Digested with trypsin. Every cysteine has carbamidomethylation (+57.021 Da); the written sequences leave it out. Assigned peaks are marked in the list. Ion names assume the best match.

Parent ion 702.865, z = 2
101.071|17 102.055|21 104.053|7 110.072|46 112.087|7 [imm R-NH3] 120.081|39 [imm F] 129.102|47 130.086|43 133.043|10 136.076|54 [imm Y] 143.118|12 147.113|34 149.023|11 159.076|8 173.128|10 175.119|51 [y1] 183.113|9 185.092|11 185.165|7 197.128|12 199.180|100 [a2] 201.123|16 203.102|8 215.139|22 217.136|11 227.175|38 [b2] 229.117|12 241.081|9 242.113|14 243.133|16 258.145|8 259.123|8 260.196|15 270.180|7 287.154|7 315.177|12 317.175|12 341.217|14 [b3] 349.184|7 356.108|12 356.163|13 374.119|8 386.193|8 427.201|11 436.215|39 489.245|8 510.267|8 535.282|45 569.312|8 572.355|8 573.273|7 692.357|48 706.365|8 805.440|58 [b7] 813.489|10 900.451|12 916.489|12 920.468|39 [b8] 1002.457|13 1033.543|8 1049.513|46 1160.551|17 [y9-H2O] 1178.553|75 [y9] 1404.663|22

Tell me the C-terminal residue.
Arginine, i.e. R.

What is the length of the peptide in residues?
Peptide length = 11 residues.

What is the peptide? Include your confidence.
LLNTYISDYFR
Confidence: fairly confident, 90%
Lower-ranked matches: nothing close

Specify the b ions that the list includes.
b2, b3, b7 and b8.

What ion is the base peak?
m/z 199.180 is due to a2, that is, the first 2 residues (LL), charge 1+, minus CO.

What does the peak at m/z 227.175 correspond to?
It is b2 at m/z 227.175: the first 2 residues (LL), charge 1+.